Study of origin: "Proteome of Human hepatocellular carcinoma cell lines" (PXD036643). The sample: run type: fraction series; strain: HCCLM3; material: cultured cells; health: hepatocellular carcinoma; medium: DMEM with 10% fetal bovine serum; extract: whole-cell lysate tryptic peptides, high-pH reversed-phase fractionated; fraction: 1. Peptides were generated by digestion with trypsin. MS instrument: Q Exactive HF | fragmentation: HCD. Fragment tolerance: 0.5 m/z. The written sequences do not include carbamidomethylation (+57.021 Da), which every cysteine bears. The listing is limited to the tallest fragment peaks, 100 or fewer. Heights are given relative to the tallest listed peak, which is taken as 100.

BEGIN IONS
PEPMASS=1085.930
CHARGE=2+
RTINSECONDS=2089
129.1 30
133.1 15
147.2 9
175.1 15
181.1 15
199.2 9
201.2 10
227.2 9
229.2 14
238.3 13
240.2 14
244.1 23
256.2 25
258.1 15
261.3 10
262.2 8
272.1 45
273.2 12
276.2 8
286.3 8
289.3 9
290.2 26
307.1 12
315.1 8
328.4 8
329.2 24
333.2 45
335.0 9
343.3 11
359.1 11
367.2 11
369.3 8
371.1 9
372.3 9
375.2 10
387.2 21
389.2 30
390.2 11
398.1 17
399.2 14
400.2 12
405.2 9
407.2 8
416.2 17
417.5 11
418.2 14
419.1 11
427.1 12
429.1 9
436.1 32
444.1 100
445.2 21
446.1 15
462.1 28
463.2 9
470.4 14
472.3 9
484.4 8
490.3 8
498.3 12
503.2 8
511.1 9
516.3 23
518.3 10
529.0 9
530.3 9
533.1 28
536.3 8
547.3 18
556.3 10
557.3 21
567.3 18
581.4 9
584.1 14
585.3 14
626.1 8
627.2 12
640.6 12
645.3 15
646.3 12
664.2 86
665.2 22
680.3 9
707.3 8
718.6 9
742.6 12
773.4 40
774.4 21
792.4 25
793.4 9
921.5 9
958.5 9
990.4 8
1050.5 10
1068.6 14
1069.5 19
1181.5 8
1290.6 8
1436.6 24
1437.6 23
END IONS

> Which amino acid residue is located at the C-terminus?
Lysine, symbol K.

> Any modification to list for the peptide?
No modification to report.

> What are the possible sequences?
  ECGDLCPGTMEEKPMCEK	0.99

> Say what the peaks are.
m/z 129.1: y1-18
m/z 147.2: y1
m/z 272.1: b2-18
m/z 276.2: y2
m/z 290.2: b2
m/z 418.2: y3-18
m/z 436.1: y3
m/z 444.1: b4-18
m/z 445.2: b4-18 iso1
m/z 462.1: b4
m/z 463.2: b4 iso1
m/z 547.3: a5
m/z 567.3: y4
m/z 664.2: y5
m/z 665.2: y5 iso1
m/z 707.3: a6
m/z 792.4: y6
m/z 793.4: y6 iso1
m/z 921.5: y7
m/z 990.4: b9
m/z 1050.5: y8
m/z 1181.5: y9
m/z 1436.6: y12
m/z 1437.6: y12 iso1

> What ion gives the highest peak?
That's b4-18 at m/z 444.1, in other words the first 4 residues (ECGD), charge 1+ after loss of water.

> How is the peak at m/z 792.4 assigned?
For m/z 792.4, the assignment is y6: the last 6 residues (KPMCEK), charge 1+.

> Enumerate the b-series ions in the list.
b2, b4 and b9.